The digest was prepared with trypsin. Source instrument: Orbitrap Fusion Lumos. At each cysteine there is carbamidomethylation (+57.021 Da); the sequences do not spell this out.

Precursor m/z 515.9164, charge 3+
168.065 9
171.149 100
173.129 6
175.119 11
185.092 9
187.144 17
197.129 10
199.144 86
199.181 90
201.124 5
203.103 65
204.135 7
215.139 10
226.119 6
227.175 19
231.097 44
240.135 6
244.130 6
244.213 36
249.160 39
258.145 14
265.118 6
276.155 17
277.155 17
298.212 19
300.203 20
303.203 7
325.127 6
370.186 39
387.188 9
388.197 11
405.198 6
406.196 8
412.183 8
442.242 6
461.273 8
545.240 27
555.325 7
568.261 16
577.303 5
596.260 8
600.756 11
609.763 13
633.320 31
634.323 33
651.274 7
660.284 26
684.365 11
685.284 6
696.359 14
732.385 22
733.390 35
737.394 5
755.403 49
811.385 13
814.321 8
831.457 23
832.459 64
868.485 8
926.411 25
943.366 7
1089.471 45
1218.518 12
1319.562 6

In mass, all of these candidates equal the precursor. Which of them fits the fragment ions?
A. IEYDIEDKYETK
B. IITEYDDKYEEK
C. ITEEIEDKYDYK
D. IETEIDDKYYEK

Candidate B: IITEYDDKYEEK. Matched b and y ions stand at 1 for A, 15 for B, 1 for C and 1 for D.

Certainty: 99%
Fragment annotation: y2 (276.16) | y3 (405.20) | y3++ (203.10) | y4 (568.26) | y5 (696.36) | y6 (811.39) | y6++ (406.20) | y7 (926.41) | y8 (1089.47) | y8++ (545.24) | y9 (1218.52) | y9++ (609.76) | y10 (1319.56) | y10++ (660.28) | b2 (227.18) | y2-H2O (258.15) | y3-H2O (387.19) | y9-H2O++ (600.76) | y10-H2O++ (651.27) | a2 (199.18)
Probable second peptide in the scan: YLAELTGHK, charge 2, m/z 516.28; its peaks: b2 (277.16) | y4 (442.24) | y5 (555.33) | y6 (684.37) | y7 (755.40) | y8 (868.49)